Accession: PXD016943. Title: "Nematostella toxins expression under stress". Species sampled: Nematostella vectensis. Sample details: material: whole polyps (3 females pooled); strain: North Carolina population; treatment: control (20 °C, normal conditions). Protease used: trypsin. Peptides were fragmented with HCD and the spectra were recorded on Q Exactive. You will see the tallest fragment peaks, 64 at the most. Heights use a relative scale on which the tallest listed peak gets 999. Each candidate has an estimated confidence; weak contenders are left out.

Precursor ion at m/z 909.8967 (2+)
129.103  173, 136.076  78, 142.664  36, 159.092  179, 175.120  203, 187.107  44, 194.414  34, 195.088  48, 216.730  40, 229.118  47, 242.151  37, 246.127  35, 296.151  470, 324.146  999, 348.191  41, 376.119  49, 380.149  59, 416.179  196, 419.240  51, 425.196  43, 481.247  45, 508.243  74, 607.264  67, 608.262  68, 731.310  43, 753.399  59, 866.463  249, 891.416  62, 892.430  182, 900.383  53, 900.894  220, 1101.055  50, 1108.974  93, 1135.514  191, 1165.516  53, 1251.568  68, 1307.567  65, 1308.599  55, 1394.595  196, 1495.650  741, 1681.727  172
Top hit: HWTSGDC[Carbamidomethyl]QWNQMIR
Match confidence: firm, 99%
Mods: carbamidomethylation on C7 | Elemental formula: C77H111N25O23S2 | Observed mass: 1817.779 Da | Peptide ends: one end was not made by the enzyme
Fragment annotation:
- immonium W, 159.092
- y1, 175.120
- a2, 296.151
- b2, 324.146
- y3, 419.240
- b3, 425.196
- parent-H2O²⁺, 900.894
- y8, 1135.514
- y10, 1307.567
- y11, 1394.595
- y12, 1495.650
- y13, 1681.727